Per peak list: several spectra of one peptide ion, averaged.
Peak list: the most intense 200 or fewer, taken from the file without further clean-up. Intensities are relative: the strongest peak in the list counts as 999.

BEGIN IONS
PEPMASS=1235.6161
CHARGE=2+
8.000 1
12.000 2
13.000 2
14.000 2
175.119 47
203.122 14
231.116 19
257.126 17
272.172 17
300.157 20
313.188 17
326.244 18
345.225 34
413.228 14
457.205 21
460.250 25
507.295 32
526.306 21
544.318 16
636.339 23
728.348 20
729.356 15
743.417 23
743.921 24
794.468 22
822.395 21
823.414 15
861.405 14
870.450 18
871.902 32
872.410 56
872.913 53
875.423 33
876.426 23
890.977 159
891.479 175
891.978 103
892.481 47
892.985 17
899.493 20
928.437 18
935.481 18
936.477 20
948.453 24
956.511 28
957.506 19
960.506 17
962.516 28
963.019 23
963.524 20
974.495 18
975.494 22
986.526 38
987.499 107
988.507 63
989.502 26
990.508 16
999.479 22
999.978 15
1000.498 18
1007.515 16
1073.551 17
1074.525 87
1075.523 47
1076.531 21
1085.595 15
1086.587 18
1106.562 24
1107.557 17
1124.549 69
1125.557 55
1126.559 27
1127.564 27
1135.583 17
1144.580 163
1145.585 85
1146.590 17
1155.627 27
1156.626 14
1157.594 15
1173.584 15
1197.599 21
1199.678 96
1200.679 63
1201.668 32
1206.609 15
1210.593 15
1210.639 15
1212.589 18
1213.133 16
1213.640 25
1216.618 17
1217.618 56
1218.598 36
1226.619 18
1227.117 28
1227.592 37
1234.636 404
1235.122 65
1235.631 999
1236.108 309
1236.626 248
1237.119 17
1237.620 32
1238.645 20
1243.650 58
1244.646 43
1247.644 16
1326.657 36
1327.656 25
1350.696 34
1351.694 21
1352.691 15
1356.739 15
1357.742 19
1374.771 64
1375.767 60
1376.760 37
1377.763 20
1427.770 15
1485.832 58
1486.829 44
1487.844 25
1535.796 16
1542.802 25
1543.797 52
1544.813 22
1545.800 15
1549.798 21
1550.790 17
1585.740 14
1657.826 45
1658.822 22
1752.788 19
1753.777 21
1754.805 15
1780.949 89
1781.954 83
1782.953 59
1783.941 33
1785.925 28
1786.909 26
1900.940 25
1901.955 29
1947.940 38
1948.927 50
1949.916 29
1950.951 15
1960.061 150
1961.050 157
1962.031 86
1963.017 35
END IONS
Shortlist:
1. AEQQLDKDS[Formyl]AIVPVYYYVNAR [99%]
Molecular formula: C111H168N28O36 | Calculated mass: 2469.2176 Da | Matched intensity: 28% | Bond coverage: 12 of 20 | Species: Escherichia coli
Assigned peaks: 175.119: y1, 948.453: y7, 1144.580: y9, 1243.650: y10, 1356.739: y11, 1427.770: y12, 1542.802: y13, 1657.826: y14, 1785.925: y15, 1900.940: y16, 1007.515: y17(2+), 1135.583: y19(2+), 457.205: b4, 928.437: b8, 1227.592: b11, 1326.657: b12, 1127.564: y9-NH3, 1226.619: precursor-H2O(2+), 1235.631: precursor(2+), 300.157: int. S[Formyl]AI, 1145.585: y9+i, 1146.590: y9+2i, 1227.117: precursor-H2O(2+)+i, 1244.646: y10+i, 1327.656: b12+i, 1357.742: y11+i, 1658.822: y14+i, 1786.909: y15+i, 1901.955: y16+i

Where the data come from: Taxon: Escherichia coli. Fragmentation type: HCD.